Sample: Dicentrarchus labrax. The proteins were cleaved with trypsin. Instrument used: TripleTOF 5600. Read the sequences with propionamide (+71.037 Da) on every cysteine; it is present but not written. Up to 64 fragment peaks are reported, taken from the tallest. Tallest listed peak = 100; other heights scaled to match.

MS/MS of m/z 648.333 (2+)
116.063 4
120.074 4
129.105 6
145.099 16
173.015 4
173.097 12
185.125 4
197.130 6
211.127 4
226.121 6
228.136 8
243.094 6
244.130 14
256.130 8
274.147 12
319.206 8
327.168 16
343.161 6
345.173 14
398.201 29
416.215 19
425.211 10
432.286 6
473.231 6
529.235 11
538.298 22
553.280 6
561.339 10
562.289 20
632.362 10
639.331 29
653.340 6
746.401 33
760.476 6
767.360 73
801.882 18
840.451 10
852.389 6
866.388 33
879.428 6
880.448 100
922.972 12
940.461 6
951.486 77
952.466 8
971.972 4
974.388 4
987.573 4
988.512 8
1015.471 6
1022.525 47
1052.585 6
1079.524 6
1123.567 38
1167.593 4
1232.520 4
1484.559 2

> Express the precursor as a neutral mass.
(m/z − 1.00728) × 2 = 1294.651 Da.

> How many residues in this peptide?
12 residues.

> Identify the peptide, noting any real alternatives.
TATAALNDISYR
Estimated probability: 99%

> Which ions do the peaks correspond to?
y3+ +SYR at 425.211 | y4+ +I at 538.298 | y6+ +ND at 767.360 | y7+ +L at 880.448 | y8+ +A at 951.486 | y9+ +A at 1022.525 | y10+ +T at 1123.567 | y10++ at 562.289 | b4+ at 345.173 | b5+ +A at 416.215 | y10-H2O++ at 553.280 | b3-H2O+ at 256.130 | b4-H2O+ at 327.168 | b5-H2O+ at 398.201 | b10-H2O+ at 940.461 | a2+ at 145.099 | precursor-H2O++ at 639.331 | int(ATA) at 244.130 | int(LND) at 343.161

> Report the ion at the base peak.
m/z 880.448: y7+, the last 7 residues (LNDISYR), charge 1+.

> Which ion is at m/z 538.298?
The peak at m/z 538.298 is the ion y4+, which here means the last 4 residues (ISYR), charge 1+.

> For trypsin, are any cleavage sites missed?
Missed sites: 0.

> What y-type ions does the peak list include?
y3, y4, y6, y7, y8, y9 and y10.